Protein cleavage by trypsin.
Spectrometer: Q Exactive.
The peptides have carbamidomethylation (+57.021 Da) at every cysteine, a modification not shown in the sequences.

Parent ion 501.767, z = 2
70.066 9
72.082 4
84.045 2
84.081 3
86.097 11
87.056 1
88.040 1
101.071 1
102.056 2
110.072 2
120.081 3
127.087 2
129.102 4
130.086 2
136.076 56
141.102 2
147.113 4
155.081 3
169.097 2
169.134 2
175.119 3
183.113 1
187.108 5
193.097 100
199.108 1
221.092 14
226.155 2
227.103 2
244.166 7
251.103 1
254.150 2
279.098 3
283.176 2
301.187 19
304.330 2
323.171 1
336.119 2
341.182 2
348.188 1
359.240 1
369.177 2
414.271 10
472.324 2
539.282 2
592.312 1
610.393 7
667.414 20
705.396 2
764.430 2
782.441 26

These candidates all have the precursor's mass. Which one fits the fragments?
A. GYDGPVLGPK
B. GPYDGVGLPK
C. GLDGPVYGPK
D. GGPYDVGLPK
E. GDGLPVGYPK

A; GYDGPVLGPK.

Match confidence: confident
Annotation: 70.066 = Imm-P; 72.082 = Imm-V; 84.081 = Imm-K-NH3; 86.097 = Imm-L/I; 88.040 = Imm-D; 127.087 = GP-CO internal; 129.102 = y1-H2O; 130.086 = y1-NH3; 136.076 = Imm-Y; 147.113 = y1; 155.081 = GP internal; 193.097 = a2; 221.092 = b2; 226.155 = y2-H2O; 244.166 = y2; 251.103 = YD-CO internal; 254.150 = GPV internal; 279.098 = YD internal; 283.176 = y3-H2O; 301.187 = y3; 336.119 = b3; 369.177 = DGPV internal; 414.271 = y4; 610.393 = y6; 667.414 = y7; 764.430 = y8-H2O; 782.441 = y8